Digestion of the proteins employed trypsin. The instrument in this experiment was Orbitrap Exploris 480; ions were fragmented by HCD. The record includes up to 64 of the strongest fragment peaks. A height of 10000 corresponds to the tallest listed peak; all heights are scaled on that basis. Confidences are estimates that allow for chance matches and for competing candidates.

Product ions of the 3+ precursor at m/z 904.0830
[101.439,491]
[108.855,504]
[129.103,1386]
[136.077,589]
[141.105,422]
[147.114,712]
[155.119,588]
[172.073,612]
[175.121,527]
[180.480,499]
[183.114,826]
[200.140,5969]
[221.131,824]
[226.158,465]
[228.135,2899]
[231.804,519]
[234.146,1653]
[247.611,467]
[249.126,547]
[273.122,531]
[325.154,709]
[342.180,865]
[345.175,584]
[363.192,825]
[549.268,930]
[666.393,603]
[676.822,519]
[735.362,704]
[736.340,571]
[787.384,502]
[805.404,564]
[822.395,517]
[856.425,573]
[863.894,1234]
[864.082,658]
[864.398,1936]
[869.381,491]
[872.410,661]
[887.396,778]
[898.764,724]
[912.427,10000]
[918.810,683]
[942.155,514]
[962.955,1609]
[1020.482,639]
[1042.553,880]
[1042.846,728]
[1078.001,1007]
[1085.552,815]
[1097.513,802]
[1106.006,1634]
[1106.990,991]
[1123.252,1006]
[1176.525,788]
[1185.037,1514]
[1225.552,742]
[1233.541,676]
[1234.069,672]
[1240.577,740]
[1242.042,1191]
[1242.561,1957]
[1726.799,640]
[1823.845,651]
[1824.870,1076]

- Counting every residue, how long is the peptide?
  Residues: 24.

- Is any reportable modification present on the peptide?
  Negative.

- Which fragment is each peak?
  * 147.114 = y1+ +K
* 234.146 = y2+ +S
* 363.192 = y3+ +E
* 549.268 = y4+ +W
* 735.362 = y5+ +W
* 864.398 = y6+ +E
* 676.822 = y10++
* 1726.799 = y14+
* 863.894 = y14++
* 1823.845 = y15+ +P
* 912.427 = y15++
* 962.955 = y16++ +T
* 1106.006 = y19++ +GDN
* 1185.037 = y21++ +GT
* 1242.042 = y22++ +N
* 228.135 = b2+ +NL
* 342.180 = b3+ +N
* 887.396 = b9+
* 129.103 = y1-H2O+
* 345.175 = y3-H2O+
* 1176.525 = y21-NH3++
* 1233.541 = y22-NH3++
* 325.154 = b3-NH3+
* 869.381 = b9-H2O+
* 200.140 = a2+
* 172.073 = int NG
* 273.122 = int NGT
* 136.077 = immonium Y

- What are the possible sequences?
  NLNGTGDNTPPGGYSSWKEWWESK
Posterior probability: 99%

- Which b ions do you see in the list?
  b2, b3 and b9.